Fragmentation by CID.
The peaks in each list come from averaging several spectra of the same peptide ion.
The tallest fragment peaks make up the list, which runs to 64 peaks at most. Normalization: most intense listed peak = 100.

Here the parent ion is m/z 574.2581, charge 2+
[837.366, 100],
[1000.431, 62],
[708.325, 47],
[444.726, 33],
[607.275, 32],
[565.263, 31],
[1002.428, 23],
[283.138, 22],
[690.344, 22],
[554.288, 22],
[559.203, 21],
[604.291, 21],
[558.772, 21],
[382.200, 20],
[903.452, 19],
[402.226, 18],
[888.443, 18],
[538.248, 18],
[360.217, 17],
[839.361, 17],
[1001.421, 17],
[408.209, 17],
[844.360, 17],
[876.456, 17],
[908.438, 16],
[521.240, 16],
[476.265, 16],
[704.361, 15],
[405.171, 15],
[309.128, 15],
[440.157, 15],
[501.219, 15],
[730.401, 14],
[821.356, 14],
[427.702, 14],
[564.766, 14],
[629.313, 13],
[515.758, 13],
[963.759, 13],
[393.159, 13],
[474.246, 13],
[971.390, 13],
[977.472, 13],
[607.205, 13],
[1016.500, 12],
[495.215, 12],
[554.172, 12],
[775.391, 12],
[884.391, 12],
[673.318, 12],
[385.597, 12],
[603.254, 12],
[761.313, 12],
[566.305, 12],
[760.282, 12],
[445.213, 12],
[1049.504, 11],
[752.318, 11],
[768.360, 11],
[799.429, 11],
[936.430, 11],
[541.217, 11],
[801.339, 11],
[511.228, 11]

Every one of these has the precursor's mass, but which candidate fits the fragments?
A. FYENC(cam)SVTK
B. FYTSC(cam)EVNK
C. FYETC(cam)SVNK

FYETC(cam)SVNK, option C. How many b and y ions match? 4 for A, 4 for B and 7 for C.

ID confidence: almost certain, 99%
Annotated peaks:
283.138 → a2
360.217 → y3
541.217 → b4
565.263 → precursor-H2O++
607.275 → y5
708.325 → y6
837.366 → y7
1000.431 → y8
1001.421 → b8